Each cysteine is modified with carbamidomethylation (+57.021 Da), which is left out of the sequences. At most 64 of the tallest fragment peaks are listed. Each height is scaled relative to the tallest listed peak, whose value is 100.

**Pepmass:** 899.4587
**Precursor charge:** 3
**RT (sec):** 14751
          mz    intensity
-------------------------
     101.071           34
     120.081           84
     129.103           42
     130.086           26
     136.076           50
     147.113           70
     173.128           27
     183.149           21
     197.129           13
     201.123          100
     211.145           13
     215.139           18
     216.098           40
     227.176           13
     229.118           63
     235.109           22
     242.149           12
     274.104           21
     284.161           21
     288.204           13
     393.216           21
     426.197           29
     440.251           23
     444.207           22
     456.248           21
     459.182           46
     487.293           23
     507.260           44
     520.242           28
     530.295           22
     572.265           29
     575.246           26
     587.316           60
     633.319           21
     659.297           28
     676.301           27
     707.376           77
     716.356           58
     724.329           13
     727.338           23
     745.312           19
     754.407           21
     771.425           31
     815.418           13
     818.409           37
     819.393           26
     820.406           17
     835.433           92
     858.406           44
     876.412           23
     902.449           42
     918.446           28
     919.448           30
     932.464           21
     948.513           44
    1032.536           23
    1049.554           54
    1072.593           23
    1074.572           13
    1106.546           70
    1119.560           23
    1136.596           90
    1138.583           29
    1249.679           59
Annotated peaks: {"y1": 147.11, "y3": 393.22, "y4": 507.26, "y6": 707.38, "y7": 835.43, "y8": 948.51, "y9": 1049.55, "y10": 1136.60, "y11": 1249.68, "b2": 229.12, "b4": 444.21, "b5": 575.25, "b6": 676.30, "b8": 876.41, "y1-H2O": 129.10, "y1-NH3": 130.09, "y7-NH3": 818.41, "y9-NH3": 1032.54, "y10-CH4SO": 1072.59, "y10-NH3": 1119.56, "b4-H2O": 426.20, "b7-H2O": 745.31, "b8-H2O": 858.41, "a2": 201.12, "IT-H2O internal": 197.13, "IT internal": 215.14, "SQ internal": 216.10, "II internal": 227.18, "LQ internal": 242.15, "NDII internal": 456.25, "TQND internal": 459.18, "Imm-Q": 101.07}
Potential peptides:
- DLSQMTSITQNDIISTLQSLNM(+15.99)VK, probability 99%
Modified residues: oxidation on M22; Mass error: +5.0 ppm; Explained intensity: 58%; Backbone bonds with an ion: 14 of 23; From protein: Histone acetyltransferase KAT8 (KAT8, Q9H7Z6); Position in protein: 384-407; Organism: Homo sapiens; Order not fixed by the main ion series: D1-L2, S3-Q4, S7-I8, T9-I13, S19-L20, M22-V23

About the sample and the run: The sample material stems from Homo sapiens. The protein sample was treated with trypsin for digestion. The fragments were produced by HCD.